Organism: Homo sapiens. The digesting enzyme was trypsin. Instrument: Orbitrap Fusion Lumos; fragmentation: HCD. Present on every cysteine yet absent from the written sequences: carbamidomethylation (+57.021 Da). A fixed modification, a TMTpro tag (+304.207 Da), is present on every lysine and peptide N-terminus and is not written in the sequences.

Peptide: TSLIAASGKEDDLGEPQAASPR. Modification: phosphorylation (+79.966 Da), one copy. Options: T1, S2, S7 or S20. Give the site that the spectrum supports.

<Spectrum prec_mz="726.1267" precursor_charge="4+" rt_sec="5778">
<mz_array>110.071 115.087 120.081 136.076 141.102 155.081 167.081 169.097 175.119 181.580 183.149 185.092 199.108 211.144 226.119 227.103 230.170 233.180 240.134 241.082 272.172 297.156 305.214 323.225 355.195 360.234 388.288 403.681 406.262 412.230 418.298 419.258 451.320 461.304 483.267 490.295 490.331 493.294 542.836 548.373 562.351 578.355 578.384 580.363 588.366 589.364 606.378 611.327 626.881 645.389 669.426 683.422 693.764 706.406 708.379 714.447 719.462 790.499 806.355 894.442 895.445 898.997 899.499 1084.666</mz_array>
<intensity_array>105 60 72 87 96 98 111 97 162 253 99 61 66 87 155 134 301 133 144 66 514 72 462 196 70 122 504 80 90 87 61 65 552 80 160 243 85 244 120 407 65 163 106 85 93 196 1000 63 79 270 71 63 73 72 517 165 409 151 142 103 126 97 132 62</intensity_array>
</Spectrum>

The modification is on S20: TSLIAASGKEDDLGEPQAAS(+79.97)PR. There is a fit between y7 2+ at 403.681, y7 at 806.355 and b12 2+ at 898.997 and S20, and none between y7 2+ at 403.681, y7 at 806.355 and b12 2+ at 898.997 and S7. With the modification on S20 there is a fit to b2 at 493.294, b3 at 606.378 and b4 at 719.462; with it on S2 there is not. It is S20, and not T1, that fits b2 at 493.294, b3 at 606.378 and b4 at 719.462.

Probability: 0.99
Peak annotations:
175.119: y1
272.172: y2
297.156: PQA internal
305.214: tag ion
403.681: y7 2+
406.262: b1
412.230: y4-H3PO4
483.267: y5-H3PO4
493.294: b2
578.384: a3
588.366: b3-H2O
606.378: b3
611.327: y6-H3PO4
706.406: SGKE internal
708.379: y7-H3PO4
719.462: b4
790.499: b5
806.355: y7
894.442: y9-H3PO4
898.997: b12 2+
899.499: b12 2+ M+1